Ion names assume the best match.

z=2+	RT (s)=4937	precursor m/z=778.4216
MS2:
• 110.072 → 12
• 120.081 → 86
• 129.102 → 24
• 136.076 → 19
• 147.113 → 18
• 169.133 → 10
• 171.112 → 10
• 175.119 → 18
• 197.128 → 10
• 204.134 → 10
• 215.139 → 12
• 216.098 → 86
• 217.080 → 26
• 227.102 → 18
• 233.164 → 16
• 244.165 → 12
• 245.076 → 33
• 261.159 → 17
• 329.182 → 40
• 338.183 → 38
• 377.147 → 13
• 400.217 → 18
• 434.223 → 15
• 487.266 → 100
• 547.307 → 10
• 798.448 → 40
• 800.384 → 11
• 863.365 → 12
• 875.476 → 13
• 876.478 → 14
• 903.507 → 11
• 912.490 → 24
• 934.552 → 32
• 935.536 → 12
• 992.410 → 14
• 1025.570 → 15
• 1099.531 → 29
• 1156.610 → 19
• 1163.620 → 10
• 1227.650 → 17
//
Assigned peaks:
* 129.102 = y1-H2O+
* 147.113 = y1+
* 197.128 = TL-H2O internal
* 215.139 = TL internal
* 216.098 = b2+
* 329.182 = b3+
* 400.217 = b4+
* 487.266 = y4+
* 798.448 = y7+
* 912.490 = y8+
* 1025.570 = y9+
* 1156.610 = y10+
* 1227.650 = y11+
Call: TNLAMLNPTLPGWK
Confidence in the match: confident, 99%
Runners-up: none close
Modified residues: none | Elemental formula: C71H114N18O19S | Precursor error: +3.7 ppm | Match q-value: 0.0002 | Residues whose order the peaks leave open: T1-N2, P8-L10, P11-W13

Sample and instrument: Proteins were proteolysed with trypsin. Fragment spectra were generated by HCD and measured on Q Exactive HF-X.